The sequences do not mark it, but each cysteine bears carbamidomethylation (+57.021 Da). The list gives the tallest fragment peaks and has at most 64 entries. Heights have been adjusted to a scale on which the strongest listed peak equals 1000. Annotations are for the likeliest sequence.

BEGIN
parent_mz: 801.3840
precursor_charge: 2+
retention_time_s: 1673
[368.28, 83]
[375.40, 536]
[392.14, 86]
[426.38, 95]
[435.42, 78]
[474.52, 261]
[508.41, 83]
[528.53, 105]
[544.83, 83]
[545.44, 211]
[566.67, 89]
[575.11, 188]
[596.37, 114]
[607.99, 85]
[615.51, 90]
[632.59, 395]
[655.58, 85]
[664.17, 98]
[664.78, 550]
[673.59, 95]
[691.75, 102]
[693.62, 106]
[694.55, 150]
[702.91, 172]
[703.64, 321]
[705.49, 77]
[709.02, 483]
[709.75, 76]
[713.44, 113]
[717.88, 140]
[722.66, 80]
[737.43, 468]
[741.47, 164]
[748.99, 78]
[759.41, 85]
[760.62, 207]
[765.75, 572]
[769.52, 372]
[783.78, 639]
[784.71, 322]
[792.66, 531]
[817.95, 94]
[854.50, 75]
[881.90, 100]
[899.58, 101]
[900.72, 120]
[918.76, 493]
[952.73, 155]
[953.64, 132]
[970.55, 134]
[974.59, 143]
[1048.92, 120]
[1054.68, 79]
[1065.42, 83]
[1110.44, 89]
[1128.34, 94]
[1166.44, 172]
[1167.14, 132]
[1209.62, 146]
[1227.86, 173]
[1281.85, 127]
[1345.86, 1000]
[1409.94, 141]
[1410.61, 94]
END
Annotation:
375.40,y3+ +TVR
474.52,y4+ +V
545.44,y5+ +A
632.59,y6+ +S
703.64,y7+ +A
918.76,y9+ +NT
1345.86,y12+ +YTM(diox)
673.59,y12++
709.02,y13++ +A
737.43,y14++ +G
899.58,b9+
970.55,b10+ +A
1227.86,b13+ +SAV
528.53,y5-NH3+
615.51,y6-NH3+
900.72,y9-H2O+
1209.62,b13-H2O+
792.66,precursor-H2O++
Putative IDs:
1. AGGAYTM(diox)NTASAVTVR - fairly high, 90%
Chemical formula: C65H108N20O25S; Calculated mass: 1600.7515 Da; Measured neutral mass: 1600.753 Da; Stretches of unproven order: A1-G2, Y5-M7, N8-T9, T14-R16

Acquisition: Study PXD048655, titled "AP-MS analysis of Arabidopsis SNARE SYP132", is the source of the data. The sample was prepared from Arabidopsis thaliana. Sample conditions: material: plasma membrane fraction, GFP-trap co-immunoprecipitate. Protease used: trypsin. Spectra were acquired by CID fragmentation; the instrument was LTQ Orbitrap Elite. Expect fragment mass errors of up to 0.5 m/z.